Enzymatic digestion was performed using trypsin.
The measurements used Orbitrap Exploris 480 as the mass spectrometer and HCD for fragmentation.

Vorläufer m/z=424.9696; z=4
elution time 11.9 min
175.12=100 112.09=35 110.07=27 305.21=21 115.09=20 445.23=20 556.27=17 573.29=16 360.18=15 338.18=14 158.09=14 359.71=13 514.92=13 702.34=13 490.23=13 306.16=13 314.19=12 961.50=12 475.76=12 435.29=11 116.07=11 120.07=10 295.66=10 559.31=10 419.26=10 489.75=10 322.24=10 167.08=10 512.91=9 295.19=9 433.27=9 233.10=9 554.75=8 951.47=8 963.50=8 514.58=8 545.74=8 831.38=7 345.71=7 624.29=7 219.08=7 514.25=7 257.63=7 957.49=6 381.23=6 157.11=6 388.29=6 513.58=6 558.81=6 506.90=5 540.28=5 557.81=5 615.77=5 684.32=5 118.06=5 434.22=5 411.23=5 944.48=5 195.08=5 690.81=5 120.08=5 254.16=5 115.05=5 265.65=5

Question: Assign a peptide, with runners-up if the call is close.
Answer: (tmtpro)-QREMEEQMRR
Match confidence: confident

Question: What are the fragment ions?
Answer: y1 at 175.12, y4^2+ at 295.66, y5^2+ at 360.18, y7^2+ at 490.23, y8^2+ at 554.75, b1 at 433.27, b2^2+ at 295.19, b3^2+ at 359.71, b5^2+ at 489.75, y1-H2O at 157.11, y1-NH3 at 158.09, y2-NH3 at 314.19, y3-NH3 at 445.23, y4-NH3 at 573.29, y5-NH3 at 702.34, y6-NH3 at 831.38, y8-H2O^2+ at 545.74, y9-NH3^2+ at 624.29, R-NH3 immonium at 112.09, intact tag at 305.21